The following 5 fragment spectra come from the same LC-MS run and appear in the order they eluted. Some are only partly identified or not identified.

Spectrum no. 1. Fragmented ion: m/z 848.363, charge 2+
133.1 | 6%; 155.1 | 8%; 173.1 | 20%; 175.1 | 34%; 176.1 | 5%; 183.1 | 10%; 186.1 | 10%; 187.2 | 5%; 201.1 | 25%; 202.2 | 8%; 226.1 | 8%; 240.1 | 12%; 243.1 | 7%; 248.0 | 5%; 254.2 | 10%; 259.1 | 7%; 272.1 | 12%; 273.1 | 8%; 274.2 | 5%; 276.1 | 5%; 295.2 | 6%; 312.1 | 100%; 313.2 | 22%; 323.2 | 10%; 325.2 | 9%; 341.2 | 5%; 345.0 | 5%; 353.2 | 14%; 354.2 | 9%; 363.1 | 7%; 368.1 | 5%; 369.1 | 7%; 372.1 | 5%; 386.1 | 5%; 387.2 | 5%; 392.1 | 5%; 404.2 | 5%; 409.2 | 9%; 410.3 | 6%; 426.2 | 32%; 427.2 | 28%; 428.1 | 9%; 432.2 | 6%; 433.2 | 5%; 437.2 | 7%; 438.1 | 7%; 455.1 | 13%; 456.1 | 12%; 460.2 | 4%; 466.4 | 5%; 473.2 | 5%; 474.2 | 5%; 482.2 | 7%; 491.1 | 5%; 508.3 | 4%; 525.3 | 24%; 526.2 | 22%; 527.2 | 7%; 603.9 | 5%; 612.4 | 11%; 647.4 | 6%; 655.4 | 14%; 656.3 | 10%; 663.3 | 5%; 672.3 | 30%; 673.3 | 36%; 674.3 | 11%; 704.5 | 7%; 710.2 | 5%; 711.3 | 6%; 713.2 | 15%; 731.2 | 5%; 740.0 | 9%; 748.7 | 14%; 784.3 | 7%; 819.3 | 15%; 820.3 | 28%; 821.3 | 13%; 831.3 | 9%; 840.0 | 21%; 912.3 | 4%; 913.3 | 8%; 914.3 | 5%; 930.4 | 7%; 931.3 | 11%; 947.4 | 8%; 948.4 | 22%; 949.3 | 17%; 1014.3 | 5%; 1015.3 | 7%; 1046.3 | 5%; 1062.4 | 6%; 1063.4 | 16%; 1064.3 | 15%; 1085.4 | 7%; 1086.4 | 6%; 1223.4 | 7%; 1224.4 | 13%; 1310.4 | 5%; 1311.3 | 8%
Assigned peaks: y1+ +R (175.1), y2+ +H (312.1), y3+ +N(deam) (427.2), y4+ +V (526.2), y5+ +F (673.3), y6+ +F (820.3), y7+ +Q (948.4), y8+ +D (1063.4), y9+ +C(cam) (1223.4), y9++ (612.4), b2+ +EA (201.1), b3+ +A (272.1), b4+ +N (386.1), b5+ +S (473.2), y2-NH3+ (295.2), y3-H2O+ (409.2), y4-H2O+ (508.3), y7-H2O+ (930.4), y8-NH3+ (1046.3), b2-H2O+ (183.1), b3-H2O+ (254.2), b4-H2O+ (368.1), b4-NH3+ (369.1), b5-H2O+ (455.1), b7-NH3+ (731.2), a2+ (173.1), y3+ M+1 (428.1), y4+ M+1 (527.2), y5+ M+1 (674.3), y6+ M+1 (821.3), y7+ M+1 (949.3)
Candidates, best first:
1) EAANSC(cam)DQFFVN(deam)HR | 55%
2) EAANSC(cam)DQ(deam)FFVNHR | 35%
Precursor neutral mass: 1694.711 Da

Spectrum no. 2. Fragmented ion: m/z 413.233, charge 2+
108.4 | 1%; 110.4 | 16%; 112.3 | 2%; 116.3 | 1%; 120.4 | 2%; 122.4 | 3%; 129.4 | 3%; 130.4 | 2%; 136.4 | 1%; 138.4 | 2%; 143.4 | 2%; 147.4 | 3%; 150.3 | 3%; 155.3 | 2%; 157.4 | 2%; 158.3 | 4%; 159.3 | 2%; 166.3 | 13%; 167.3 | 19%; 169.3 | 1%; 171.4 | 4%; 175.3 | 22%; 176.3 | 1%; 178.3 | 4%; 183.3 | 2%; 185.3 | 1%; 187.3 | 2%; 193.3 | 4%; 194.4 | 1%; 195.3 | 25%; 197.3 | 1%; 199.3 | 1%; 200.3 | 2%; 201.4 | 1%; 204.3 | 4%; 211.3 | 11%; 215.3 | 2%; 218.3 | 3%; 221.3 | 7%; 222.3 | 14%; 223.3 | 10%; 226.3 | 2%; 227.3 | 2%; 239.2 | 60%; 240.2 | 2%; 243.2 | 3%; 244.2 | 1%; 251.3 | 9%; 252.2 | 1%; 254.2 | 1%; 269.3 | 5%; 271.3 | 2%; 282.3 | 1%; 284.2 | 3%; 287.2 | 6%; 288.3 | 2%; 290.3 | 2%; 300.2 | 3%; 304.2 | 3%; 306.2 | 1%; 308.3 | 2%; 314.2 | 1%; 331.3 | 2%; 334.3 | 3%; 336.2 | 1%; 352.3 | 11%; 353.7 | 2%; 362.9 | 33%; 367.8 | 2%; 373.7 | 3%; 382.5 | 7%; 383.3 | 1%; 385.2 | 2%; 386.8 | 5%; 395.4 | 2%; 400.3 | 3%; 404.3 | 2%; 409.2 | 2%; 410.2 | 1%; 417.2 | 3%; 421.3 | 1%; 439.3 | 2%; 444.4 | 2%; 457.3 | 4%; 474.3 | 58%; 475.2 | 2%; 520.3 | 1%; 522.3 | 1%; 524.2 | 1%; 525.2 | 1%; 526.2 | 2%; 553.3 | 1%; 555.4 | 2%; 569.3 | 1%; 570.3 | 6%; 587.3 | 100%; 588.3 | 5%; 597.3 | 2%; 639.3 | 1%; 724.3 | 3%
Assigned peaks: y1+ +R (175.3), y2+ +E (304.2), y3+ +L (417.2), y4+ +G (474.3), y5+ +L (587.3), y6++ +H (362.9), b2+ +TH (239.2), b3+ +L (352.3), b4+ +G (409.2), y2-NH3+ (287.2), y3-NH3+ (400.3), y4-NH3+ (457.3), b2-H2O+ (221.3), b3-H2O+ (334.3), a2+ (211.3), Imm-H (110.4), y4+ M+1 (475.2), y5+ M+1 (588.3)
Candidates, best first:
1) THLGLER | 99%
PTMs: none; Theoretical neutral mass: 824.4505 Da; Matched intensity: 58%; Bond coverage: 6 of 6; Precursor neutral mass: 824.451 Da

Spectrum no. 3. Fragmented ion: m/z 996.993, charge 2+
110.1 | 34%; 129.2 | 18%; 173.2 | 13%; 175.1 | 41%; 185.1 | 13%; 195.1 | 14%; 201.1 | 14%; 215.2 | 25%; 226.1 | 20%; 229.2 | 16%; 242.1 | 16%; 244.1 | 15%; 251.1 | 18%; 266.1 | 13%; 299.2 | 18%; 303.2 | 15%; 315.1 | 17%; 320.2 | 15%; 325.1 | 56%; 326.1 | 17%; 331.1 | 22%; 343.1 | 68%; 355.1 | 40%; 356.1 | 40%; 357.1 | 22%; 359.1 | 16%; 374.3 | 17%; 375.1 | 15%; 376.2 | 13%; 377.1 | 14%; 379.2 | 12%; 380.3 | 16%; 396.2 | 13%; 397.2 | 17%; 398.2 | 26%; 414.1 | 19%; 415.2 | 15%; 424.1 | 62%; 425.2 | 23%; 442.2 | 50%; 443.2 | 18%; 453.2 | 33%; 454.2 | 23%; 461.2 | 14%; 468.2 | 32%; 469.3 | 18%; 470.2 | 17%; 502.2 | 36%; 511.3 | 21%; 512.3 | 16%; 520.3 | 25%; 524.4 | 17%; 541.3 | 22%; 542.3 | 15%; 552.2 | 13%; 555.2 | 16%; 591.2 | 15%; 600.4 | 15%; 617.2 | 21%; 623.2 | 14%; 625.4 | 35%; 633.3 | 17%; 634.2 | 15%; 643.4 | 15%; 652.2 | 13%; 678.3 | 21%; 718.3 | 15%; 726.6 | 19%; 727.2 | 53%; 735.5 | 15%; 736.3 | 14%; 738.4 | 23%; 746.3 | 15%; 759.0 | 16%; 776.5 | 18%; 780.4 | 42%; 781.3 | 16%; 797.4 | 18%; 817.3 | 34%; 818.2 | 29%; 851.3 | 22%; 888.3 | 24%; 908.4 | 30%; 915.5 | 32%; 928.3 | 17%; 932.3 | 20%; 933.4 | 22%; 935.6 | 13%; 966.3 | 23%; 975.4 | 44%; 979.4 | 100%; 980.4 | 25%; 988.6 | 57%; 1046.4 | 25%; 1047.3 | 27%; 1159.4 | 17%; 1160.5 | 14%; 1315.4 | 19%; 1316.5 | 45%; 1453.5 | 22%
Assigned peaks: y1+ +R (175.1), y4+ +NAT (461.2), y6+ +AT (633.3), y7+ +F (780.4), y12+ (1315.4), y13++ +H (727.2), y14++ +V (776.5), b2+ +(+26)-TG (185.1), b3+ +G (242.1), b4+ +T (343.1), b5+ +V (442.2), b6+ +V (541.3), b7+ +H (678.3), b8+ +G (735.5), b4-H2O+ (325.1), b5-H2O+ (424.1), a4+ (315.1), a5+ (414.1), Imm-H (110.1), b5-H2O+ M+1 (425.2), b5+ M+1 (443.2), y7+ M+1 (781.3)
Candidates, best first:
1) (+26)-TGGTVVHGTTEFFATNATR | 90%
PTMs: an acetaldehyde adduct on the N-terminus; Theoretical neutral mass: 1991.9701 Da; Matched intensity: 28%; Bond coverage: 11 of 18; Source protein: Uncharacterized protein (SPN3US_0099, G5DEJ2); Protein positions: 49-67; Precursor neutral mass: 1991.971 Da

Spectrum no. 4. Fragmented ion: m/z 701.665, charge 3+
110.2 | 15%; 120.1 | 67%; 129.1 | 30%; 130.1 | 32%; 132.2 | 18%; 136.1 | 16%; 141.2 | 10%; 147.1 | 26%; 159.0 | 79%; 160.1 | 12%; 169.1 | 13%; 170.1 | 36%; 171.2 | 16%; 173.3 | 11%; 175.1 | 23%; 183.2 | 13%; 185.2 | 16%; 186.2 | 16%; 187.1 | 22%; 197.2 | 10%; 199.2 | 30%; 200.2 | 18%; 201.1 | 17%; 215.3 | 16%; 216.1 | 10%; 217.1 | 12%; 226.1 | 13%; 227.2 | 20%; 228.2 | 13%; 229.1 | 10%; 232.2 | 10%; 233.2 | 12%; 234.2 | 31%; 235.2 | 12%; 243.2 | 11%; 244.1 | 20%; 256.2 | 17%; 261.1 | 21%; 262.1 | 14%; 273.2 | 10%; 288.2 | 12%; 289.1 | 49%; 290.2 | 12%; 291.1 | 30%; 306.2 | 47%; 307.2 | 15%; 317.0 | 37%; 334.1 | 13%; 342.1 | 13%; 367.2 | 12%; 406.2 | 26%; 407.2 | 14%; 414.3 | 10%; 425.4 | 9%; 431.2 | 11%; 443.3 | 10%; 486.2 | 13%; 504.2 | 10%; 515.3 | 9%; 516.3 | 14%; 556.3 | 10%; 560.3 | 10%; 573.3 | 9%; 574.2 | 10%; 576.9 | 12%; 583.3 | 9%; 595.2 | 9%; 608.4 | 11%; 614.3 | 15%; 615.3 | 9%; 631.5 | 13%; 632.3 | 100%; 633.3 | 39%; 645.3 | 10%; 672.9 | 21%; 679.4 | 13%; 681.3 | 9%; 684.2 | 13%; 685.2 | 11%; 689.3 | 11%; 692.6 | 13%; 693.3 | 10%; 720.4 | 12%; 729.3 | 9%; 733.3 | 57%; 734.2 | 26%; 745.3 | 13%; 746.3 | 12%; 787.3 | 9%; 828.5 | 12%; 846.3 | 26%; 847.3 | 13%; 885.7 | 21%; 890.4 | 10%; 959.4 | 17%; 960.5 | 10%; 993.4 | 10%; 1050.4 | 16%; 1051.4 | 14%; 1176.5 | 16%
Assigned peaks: y1+ +K (147.1), y2+ +S (234.2), y3+ +G (291.1), y4+ +D (406.2), y6+ +PE (632.3), y7+ +T (733.3), y8+ +I (846.3), y9+ +F (993.4), y13++ (720.4), y16++ +NES (885.7), b2+ +WF (334.1), b4++ +NE (289.1), b6++ +SK(cam) (425.4), y1-H2O+ (129.1), y2-NH3+ (217.1), y3-H2O+ (273.2), y6-H2O+ (614.3), b3-NH3+ (431.2), a2+ (306.2), y15++ or y8-H2O+ (828.5), Imm-F (120.1), Imm-W (159.0), y6+ M+1 (633.3), y7+ M+1 (734.2), y8+ M+1 (847.3)
Candidates, best first:
1) WFNESK(cam)GFGFITPEDGSK | 70%
2) none of these | 30%
Precursor neutral mass: 2101.973 Da

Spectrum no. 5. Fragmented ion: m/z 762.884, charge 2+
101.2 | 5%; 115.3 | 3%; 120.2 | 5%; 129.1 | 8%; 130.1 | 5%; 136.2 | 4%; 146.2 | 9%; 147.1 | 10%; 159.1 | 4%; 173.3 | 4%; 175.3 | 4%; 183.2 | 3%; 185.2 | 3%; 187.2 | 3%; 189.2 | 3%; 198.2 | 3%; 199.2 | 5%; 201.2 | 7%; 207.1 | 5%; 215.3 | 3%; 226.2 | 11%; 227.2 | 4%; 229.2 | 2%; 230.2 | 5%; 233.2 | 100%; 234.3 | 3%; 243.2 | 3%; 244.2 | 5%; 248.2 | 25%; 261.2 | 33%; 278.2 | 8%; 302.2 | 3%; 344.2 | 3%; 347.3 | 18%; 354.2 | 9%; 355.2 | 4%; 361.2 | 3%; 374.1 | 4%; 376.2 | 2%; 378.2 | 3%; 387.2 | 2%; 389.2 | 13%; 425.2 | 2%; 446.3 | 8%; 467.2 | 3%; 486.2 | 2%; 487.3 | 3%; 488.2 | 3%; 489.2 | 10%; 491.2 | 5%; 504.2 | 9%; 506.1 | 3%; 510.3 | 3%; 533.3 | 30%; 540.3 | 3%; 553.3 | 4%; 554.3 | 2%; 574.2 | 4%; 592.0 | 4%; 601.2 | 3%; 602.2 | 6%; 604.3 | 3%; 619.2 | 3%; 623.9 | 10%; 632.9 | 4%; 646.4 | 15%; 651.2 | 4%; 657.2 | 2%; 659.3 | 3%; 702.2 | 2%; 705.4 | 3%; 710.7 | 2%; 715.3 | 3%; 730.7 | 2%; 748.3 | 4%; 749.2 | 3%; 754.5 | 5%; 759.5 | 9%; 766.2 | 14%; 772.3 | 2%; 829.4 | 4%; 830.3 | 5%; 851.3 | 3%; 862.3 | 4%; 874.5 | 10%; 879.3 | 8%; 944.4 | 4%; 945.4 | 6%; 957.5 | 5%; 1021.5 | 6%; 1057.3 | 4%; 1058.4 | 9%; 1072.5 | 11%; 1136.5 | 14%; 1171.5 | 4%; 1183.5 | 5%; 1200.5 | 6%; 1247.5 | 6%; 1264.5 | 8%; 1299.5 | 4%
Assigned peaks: y1+ +K (147.1), y2+ +T (248.2), y3+ +V (347.3), y4+ +V (446.3), y5+ +S (533.3), y6+ +I (646.4), y7+ +L (759.5), y8+ +D (874.5), y10+ +DM(ox) (1136.5), y11+ +Q (1264.5), b2+ +(+26)-SF (261.2), b3+ +Q (389.2), b4+ +D (504.2), b5+ +M(ox) (651.2), b6+ +D (766.2), b7+ +L (879.3), y1-H2O+ (129.1), y2-H2O+ (230.2), y11-H2O++ (623.9), b2-H2O+ (243.2), b4-H2O+ (486.2), b6-H2O+ (748.3), b7-NH3+ (862.3), a2+ (233.2), a3+ (361.2), a7+ (851.3), Imm-F (120.2)
Candidates, best first:
1) (+26)-SFQDM(ox)DLISVVTK | 75%
2) none of these | 25%
Precursor neutral mass: 1523.753 Da

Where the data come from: Species: Salmonella phage SPN3US. Conditions of this sample: material: cells; medium: M9CA medium with glucose. The proteins had been digested by trypsin. Mass spectrometer used: Orbitrap Fusion Lumos. MS2 resolution: low (0.5 m/z tolerance).